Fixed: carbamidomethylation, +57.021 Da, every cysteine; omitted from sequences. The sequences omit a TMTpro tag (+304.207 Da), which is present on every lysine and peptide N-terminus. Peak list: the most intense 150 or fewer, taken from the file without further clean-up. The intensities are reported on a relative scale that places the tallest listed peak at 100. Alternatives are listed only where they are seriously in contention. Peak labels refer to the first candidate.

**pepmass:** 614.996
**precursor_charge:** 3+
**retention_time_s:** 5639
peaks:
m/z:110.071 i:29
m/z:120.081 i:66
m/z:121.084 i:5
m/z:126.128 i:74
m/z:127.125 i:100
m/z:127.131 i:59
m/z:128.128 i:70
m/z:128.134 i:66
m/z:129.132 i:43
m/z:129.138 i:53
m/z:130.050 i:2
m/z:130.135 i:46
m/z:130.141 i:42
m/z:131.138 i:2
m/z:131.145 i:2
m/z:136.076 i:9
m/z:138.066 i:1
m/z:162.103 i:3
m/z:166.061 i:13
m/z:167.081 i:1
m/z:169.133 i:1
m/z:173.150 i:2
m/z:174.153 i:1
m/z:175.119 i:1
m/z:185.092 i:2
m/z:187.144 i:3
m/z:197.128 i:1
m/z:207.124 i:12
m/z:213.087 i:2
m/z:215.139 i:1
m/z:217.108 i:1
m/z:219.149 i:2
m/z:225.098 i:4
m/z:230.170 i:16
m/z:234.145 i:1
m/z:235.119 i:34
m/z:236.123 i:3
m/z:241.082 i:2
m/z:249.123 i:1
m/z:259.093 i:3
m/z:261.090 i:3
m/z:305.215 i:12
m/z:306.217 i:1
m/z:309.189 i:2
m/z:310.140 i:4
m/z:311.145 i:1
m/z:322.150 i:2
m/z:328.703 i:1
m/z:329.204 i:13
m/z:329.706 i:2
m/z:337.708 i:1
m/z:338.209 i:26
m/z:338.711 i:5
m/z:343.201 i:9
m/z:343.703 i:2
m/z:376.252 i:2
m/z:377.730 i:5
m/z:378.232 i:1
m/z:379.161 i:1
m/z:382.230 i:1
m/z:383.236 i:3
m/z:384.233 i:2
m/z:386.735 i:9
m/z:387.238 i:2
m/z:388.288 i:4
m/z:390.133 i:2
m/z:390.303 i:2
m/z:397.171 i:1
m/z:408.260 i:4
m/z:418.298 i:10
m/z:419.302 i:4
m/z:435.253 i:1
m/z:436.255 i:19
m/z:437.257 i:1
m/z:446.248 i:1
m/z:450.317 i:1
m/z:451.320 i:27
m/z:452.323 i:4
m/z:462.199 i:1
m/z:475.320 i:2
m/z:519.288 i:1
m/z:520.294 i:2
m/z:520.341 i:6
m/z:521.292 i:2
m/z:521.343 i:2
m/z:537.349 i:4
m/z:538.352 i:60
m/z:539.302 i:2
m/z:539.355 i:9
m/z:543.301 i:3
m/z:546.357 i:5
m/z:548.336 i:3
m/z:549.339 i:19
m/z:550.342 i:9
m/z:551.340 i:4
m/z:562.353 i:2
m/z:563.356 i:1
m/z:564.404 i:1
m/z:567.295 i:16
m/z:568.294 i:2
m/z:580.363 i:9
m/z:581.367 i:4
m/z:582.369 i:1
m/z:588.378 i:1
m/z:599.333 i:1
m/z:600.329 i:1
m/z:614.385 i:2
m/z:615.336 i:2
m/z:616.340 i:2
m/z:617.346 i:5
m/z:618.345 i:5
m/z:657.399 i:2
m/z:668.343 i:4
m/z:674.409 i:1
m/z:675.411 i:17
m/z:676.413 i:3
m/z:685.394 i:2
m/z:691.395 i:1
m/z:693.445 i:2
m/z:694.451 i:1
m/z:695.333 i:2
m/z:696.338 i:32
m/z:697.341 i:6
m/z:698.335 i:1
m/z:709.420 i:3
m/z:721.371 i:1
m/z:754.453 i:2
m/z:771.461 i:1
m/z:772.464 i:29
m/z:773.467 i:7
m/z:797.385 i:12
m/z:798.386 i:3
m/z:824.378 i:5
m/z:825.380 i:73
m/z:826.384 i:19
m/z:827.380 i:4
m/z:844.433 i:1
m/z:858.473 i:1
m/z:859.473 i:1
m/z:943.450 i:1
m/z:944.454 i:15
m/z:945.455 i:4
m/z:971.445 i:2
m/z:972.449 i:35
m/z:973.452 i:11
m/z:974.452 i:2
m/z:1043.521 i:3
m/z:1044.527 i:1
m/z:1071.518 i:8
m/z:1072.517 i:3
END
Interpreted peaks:
y1: 451.320
y2: 538.352
y3: 675.411
y3²⁺: 338.209
y4: 772.464
y4²⁺: 386.735
b1: 436.255
b2: 567.295
b3: 696.338
b4: 825.380
b5: 972.449
b6: 1071.518
y2-H2O: 520.341
y3-H2O: 657.399
y3-H2O²⁺: 329.204
y4-H2O: 754.453
y4-H2O²⁺: 377.730
a1: 408.260
a2: 539.302
a3: 668.343
a4: 797.385
a5: 944.454
a6: 1043.521
internal VP-CO: 169.133
internal VP: 197.128
internal PH-CO: 207.124
internal HS: 225.098
internal PH: 235.119
internal EE-H2O: 241.082
internal EE: 259.093
internal ME: 261.090
internal PHS: 322.150
internal MEE: 390.133
immonium H: 110.071
immonium F: 120.081
whole tag: 305.215
reporter ion: 126.128
reporter ion: 127.125
reporter ion: 127.131
reporter ion: 128.128
reporter ion: 128.134
reporter ion: 129.132
reporter ion: 129.138
reporter ion: 130.135
reporter ion: 130.141
reporter ion: 131.138
reporter ion: 131.145
immonium F M+1: 121.084
internal PH M+1: 236.123
whole tag M+1: 306.217
y3-H2O²⁺ M+1: 329.706
y3²⁺ M+1: 338.711
y4-H2O²⁺ M+1: 378.232
y4²⁺ M+1: 387.238
b1 M+1: 437.257
y1 M+1: 452.323
y2-H2O M+1: 521.343
y2 M+1: 539.355
b2 M+1: 568.294
y3 M+1: 676.413
b3 M+1: 697.341
y4 M+1: 773.467
a4 M+1: 798.386
b4 M+1: 826.384
b4 M+2: 827.380
a5 M+1: 945.455
b5 M+1: 973.452
b5 M+2: 974.452
a6 M+1: 1044.527
b6 M+1: 1072.517
Candidate: MMEEFVPHSK (0.99)
PTMs: only the fixed ones; Theoretical neutral mass: 1841.9665 Da; Share of listed intensity explained: 84%; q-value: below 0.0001; Neutral mass: 1841.966 Da

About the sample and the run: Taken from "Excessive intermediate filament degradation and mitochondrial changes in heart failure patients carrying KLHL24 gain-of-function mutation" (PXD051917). Taxonomy: Homo sapiens. The protein sample was treated with trypsin for digestion. Fragmentation: HCD; instrument: Orbitrap Exploris 480.